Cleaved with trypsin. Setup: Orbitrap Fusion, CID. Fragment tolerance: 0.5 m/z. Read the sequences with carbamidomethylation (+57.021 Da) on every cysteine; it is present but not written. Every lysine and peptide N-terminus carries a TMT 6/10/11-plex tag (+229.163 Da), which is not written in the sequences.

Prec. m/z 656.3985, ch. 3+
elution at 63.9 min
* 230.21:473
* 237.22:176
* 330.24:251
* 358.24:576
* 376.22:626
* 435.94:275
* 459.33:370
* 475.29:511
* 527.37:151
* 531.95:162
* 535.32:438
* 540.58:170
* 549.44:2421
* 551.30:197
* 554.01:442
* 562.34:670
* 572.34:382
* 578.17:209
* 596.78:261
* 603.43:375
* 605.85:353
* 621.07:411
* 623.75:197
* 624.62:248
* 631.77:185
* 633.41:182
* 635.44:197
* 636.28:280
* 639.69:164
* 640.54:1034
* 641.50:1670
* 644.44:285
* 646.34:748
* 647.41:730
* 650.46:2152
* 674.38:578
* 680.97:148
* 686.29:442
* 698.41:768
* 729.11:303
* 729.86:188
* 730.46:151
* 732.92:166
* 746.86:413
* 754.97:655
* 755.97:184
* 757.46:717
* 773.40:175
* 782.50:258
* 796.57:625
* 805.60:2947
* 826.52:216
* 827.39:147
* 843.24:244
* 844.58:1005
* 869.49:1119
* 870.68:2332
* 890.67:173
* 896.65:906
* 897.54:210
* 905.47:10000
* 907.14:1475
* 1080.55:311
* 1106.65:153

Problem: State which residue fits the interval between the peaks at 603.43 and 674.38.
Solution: Measured gap 70.95 versus residue mass 71.04: a match to alanine (A).

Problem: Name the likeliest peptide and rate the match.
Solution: QTINASPRPVAQVK, probability 99%

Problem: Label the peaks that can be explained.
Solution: [(805.60, "y13^2+"), (549.44, "b8^2+"), (870.68, "y6"), (650.46, "precursor-H2O^3+"), (641.50, "y10^2+"), (844.58, "b6"), (698.41, "y11^2+"), (757.46, "b5"), (562.34, "y8^2+"), (754.97, "y12^2+"), (376.22, "y1"), (674.38, "y4"), (475.29, "y2"), (686.29, "b4"), (746.86, "b12^2+"), (572.34, "b3"), (603.43, "y3"), (459.33, "b2"), (605.85, "y9^2+"), (1080.55, "b8-NH3"), (435.94, "y6^2+"), (330.24, "a1"), (826.52, "b6-H2O"), (827.39, "b6-H2O M+1")]

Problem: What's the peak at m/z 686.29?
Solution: What appears at m/z 686.29 is b4, namely the first 4 residues (QTIN), charge 1+.

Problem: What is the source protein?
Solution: 77 kDa echinoderm microtubule-associated protein (PAPYR_3191, A0ABQ8UN01), residues 474 to 487.